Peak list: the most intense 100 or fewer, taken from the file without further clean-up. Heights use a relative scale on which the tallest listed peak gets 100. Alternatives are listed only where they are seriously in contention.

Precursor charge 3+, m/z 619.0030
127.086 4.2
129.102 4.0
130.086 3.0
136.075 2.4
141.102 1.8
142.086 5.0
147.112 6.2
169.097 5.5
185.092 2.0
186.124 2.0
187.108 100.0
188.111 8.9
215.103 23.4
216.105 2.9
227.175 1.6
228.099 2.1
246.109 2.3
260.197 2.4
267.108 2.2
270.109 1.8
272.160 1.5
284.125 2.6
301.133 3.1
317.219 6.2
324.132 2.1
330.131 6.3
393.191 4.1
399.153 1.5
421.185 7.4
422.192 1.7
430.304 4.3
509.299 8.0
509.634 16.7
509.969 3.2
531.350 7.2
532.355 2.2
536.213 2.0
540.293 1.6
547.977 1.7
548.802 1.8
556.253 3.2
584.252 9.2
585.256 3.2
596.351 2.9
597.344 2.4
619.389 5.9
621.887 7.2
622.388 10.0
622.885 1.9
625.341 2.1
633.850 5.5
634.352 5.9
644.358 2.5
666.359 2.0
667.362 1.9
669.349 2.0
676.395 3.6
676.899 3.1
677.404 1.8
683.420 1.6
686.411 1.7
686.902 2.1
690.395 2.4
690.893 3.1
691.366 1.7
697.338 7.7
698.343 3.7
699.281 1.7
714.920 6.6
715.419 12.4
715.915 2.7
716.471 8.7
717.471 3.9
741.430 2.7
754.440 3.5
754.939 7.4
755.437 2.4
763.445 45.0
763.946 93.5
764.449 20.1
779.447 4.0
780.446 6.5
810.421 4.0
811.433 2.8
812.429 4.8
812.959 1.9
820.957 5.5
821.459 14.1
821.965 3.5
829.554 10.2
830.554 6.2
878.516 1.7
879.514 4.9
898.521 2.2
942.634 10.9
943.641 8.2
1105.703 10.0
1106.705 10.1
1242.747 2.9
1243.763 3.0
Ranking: {"DVDPGEHYIIK[Carbamidomethyl]TLGIK": "very likely, 90%"}
Chemical formula: C84H135N21O26; Theoretical neutral mass: 1853.9887 Da; Precursor error: -0.8 ppm; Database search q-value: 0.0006; From protein: Arginase-1 (Arg1, Q61176); Protein positions: 181-196; Species: Mus musculus
Fragment ions:
  187.108 a_2+
  763.445 y_13++
  215.103 b_2+
  942.634 y_8+
  829.554 y_7+
  1106.705 y_9+ iso1
  622.388 y_10++ iso1
  1105.703 y_9+
  584.252 internal PGEHY
  188.111 a_2+ iso1
  716.471 y_6+
  943.641 y_8+ iso1
  509.299 y_13+++
  754.939 y_13-NH3++
  421.185 internal PGEH
  531.350 y_5+
  621.887 y_10++
  714.920 y_12++
  330.131 b_3+
  317.219 y_3+
  830.554 y_7+ iso1
  147.112 y_1+
  820.957 y_14++
  812.429 y_14-NH3++
  430.304 y_4+
  129.102 y_1-H2O+
  717.471 y_6+ iso1
  754.440 y_13-H2O++
  585.256 internal PGEHY iso1
  301.133 internal HY
  130.086 y_1-NH3+
  1242.747 y_10+
  216.105 b_2+ iso1
  284.125 internal PGE
  260.197 y_2+
  755.437 y_13-NH3++ iso1
  136.075 immonium Y
  267.108 internal EH
  532.355 y_5+ iso1
  324.132 internal GEH
  622.885 y_10++ iso2
  270.109 internal DPG
  686.411 y_11++
  422.192 internal PGEH iso1
  227.175 internal II
  399.153 internal DPGE
  272.160 internal TLG

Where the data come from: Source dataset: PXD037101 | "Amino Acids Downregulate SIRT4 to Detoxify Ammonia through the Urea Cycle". The sample analysed here came from Mus musculus. Sample details: material: liver; extract: carbamyl-lysine peptide immunoenrichment. enzyme=trypsin. Fragmentation was carried out by HCD, with Orbitrap Fusion Lumos as the instrument.